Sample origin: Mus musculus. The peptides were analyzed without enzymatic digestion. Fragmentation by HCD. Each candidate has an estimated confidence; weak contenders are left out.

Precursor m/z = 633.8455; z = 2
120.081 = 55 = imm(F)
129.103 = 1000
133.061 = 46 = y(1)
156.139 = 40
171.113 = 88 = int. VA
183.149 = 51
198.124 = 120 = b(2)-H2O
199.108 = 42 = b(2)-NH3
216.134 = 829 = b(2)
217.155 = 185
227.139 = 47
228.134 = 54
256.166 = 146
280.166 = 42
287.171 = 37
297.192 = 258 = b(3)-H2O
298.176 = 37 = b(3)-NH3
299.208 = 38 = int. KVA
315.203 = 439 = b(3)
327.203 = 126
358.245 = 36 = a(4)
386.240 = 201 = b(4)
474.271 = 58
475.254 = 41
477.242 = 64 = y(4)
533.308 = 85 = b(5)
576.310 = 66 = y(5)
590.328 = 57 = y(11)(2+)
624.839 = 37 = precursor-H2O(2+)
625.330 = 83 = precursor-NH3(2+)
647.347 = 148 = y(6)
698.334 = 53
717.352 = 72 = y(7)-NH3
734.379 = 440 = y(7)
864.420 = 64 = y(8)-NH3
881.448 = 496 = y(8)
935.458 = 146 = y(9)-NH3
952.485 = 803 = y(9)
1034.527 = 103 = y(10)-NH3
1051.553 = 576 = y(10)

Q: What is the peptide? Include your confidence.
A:
1. SKVAFSAVRSTN	near certain

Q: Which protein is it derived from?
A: Cerebellin-4 (Cbln4, Q8BME9), residues 66 to 77.

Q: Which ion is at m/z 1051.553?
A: Peak m/z 1051.553 -> y(10): the last 10 residues (VAFSAVRSTN), charge 1+.

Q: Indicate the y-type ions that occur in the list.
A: y1, y4, y5, y6, y7, y8, y9, y10 and y11.

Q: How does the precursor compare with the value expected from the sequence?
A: The theoretical m/z is 633.8437, which gives an error of +2.9 ppm.